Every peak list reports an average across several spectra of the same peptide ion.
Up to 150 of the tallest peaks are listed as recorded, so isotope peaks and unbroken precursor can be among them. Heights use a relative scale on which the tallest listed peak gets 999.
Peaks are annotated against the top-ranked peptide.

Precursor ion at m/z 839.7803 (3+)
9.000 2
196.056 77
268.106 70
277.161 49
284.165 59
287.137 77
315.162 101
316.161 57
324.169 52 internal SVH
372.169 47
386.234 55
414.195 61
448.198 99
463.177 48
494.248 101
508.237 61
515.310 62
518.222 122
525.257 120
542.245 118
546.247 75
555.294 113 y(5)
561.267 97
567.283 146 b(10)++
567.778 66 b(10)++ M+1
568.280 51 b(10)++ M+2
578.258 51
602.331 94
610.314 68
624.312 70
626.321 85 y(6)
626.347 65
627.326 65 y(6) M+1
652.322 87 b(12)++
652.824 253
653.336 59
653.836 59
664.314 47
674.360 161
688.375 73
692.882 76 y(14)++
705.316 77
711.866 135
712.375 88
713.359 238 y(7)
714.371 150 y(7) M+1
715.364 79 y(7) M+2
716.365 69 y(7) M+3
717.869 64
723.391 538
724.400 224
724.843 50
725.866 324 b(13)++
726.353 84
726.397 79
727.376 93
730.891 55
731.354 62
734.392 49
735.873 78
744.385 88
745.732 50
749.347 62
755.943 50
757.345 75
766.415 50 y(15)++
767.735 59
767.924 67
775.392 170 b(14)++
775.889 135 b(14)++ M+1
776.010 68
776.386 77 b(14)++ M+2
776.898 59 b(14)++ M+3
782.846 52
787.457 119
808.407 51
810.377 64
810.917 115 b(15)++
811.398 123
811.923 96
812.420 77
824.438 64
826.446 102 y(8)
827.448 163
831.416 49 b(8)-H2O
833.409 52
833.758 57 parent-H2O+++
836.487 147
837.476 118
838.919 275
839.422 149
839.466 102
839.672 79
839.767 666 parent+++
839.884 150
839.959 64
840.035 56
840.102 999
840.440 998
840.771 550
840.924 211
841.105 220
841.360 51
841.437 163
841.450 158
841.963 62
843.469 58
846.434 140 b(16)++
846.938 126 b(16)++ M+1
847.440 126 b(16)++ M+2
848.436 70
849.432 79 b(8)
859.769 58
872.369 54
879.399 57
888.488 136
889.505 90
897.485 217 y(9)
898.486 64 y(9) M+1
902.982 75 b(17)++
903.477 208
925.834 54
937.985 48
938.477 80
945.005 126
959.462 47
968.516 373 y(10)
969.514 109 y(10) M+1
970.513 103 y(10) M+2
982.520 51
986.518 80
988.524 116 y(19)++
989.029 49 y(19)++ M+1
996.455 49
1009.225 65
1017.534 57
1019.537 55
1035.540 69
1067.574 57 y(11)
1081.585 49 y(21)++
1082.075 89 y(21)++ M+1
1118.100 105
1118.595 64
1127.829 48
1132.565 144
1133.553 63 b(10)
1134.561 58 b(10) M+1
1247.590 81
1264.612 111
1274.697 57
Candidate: FHASVHGLHFLGFVAALSASVHGR (prob. 99%)
Modified residues: none
Monoisotopic mass: 2516.3189 Da
Explained intensity: 29%
Backbone bonds with an ion: 13 of 23

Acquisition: In terms of species, the sample is from Zea mays. For these spectra the fragmentation method was CID.